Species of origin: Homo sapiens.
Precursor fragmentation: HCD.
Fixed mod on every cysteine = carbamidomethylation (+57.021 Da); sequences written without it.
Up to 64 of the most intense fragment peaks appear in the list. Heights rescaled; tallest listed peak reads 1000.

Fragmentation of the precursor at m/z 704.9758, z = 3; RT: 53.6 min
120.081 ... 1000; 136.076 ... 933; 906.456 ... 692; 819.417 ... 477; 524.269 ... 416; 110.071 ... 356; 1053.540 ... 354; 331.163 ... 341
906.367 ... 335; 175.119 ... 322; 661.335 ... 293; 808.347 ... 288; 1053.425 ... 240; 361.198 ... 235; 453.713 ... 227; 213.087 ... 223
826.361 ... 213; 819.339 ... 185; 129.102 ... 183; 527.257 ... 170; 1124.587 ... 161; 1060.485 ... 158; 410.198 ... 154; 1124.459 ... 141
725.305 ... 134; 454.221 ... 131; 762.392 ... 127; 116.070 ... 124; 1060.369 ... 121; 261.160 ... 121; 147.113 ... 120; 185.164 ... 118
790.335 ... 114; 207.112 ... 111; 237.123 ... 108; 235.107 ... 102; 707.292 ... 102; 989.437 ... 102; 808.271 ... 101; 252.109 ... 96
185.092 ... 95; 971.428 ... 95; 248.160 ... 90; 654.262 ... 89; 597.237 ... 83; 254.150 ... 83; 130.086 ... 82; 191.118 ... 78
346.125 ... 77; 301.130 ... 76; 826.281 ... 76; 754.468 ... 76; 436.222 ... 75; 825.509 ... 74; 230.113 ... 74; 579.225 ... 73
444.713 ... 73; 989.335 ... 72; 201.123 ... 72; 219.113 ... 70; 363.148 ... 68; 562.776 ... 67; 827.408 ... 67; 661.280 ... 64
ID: (+42.01)-TSDNHGATYAFSGTHYWR, 0.99
Mods: acetylation on the N-terminus; Elemental formula: C94H125N27O30; Precursor error: -1.4 ppm; Backbone bonds with an ion: 11 of 17; Protein: Hemopexin (HPX, P02790); Residues: 267-284
Peak identities: imm(H) 110.071, a1 116.070, imm(F) 120.081, imm(Y) 136.076, y1 175.119, int(AF-CO) 191.118, int(YA-CO) 207.112, b2-H2O 213.087, int(AF) 219.113, int(GAT) 230.113, int(YA) 235.107, int(NH) 252.109, int(HY) 301.130, y4++ 331.163, b3 346.125, y2 361.198, b7++ 363.148, y6++ 410.198, y7-H2O++ 444.713, y7++ 453.713, y3 524.269, y8++ 527.257, y9++ 562.776, b5-H2O 579.225, b5 597.237